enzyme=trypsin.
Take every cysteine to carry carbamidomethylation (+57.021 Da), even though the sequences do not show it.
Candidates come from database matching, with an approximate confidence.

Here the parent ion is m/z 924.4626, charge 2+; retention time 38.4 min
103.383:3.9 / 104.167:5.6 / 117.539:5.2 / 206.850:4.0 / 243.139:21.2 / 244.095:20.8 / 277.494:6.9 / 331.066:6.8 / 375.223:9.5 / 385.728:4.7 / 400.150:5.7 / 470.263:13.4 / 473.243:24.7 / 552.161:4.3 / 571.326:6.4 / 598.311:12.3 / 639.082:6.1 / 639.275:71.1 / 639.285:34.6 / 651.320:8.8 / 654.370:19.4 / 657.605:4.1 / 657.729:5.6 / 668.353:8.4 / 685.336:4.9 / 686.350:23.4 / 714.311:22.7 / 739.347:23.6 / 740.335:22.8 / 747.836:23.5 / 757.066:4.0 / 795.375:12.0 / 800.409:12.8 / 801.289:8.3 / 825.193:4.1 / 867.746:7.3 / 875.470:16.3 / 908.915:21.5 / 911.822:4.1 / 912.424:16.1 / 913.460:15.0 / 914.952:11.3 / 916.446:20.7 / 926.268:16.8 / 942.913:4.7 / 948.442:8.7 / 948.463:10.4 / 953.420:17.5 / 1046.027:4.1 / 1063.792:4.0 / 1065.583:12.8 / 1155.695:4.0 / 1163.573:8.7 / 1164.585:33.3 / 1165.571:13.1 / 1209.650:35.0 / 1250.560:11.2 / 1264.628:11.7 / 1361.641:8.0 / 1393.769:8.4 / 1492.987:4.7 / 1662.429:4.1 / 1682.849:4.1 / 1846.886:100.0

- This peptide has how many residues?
  Residue count: 16.

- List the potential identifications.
  NEIIQSPISQVPS[Phospho]VEK
Confidence: almost certain

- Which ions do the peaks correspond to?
  375.223 is y3+; 639.275 is y5+; 953.420 is y8+; 1163.573 is y10+; 244.095 is b2+; 470.263 is b4+; 598.311 is b5+; 1209.650 is b11+; 1065.583 is y10-H3PO4+; 1361.641 is y12-NH3+; 1393.769 is y13-H3PO4+; 875.470 is p-H3PO4++

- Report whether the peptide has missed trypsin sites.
  Missed sites: 0.